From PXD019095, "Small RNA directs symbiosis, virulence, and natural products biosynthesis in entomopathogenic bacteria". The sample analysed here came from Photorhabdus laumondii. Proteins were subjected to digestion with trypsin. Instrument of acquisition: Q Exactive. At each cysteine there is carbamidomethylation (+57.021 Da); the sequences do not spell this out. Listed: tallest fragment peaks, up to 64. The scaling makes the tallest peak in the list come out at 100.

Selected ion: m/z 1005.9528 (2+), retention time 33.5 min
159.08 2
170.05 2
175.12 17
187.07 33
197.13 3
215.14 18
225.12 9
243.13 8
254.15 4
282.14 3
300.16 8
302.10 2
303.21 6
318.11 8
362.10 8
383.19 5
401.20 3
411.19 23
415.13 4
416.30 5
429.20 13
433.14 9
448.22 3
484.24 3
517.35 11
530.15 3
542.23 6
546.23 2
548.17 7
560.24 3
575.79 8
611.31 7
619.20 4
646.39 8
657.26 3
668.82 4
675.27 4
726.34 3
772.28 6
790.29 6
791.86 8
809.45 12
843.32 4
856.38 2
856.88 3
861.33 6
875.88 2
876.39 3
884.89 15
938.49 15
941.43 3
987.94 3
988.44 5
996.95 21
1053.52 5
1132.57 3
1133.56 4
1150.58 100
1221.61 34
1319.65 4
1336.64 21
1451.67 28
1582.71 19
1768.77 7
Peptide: ELGEMDDAPDEYETLKR 99%
Molecular formula: C84H131N21O34S
Monoisotopic mass: 2009.8888 Da
Error: +1.1 ppm
Bond coverage: 16 of 16
From protein: Lon protease (lon, A0A6L9JIZ3)
Location: 240-256
Observed mass: 2009.891 Da
Residues the ladder does not order: none
Explained peaks:
y9 1150.58
y10 1221.61
internal GE 187.07
y12 1451.67
b4-H2O 411.19
y11 1336.64
parent-H2O(2+) 996.95
y13 1582.71
a2 215.14
y1 175.12
y7 938.49
y15(2+) 884.89
b4 429.20
y6 809.45
y4 517.35
internal GEMD 433.14
b2-H2O 225.12
y5 646.39
y9(2+) 575.79
y13(2+) 791.86
internal GEM 318.11
b2 243.13
internal MDD 362.10
b3 300.16
y10(2+) 611.31
y15 1768.77
b7-H2O 772.28
b8 861.33
y2 303.21
b7 790.29
b5-H2O 542.23
y8 1053.52
y3 416.30
b8-H2O 843.32
y11(2+) 668.82
b6 675.27
y9-NH3 1133.56
y16(2+) 941.43
y9-H2O 1132.57
b3-H2O 282.14
b6-H2O 657.26
a4 401.20
b5 560.24
y14(2+) iso1 856.88
y12(2+) 726.34
y15-H2O(2+) iso1 876.39
y14(2+) 856.38
internal GE-CO 159.08
y15-H2O(2+) 875.88
internal DDA 302.10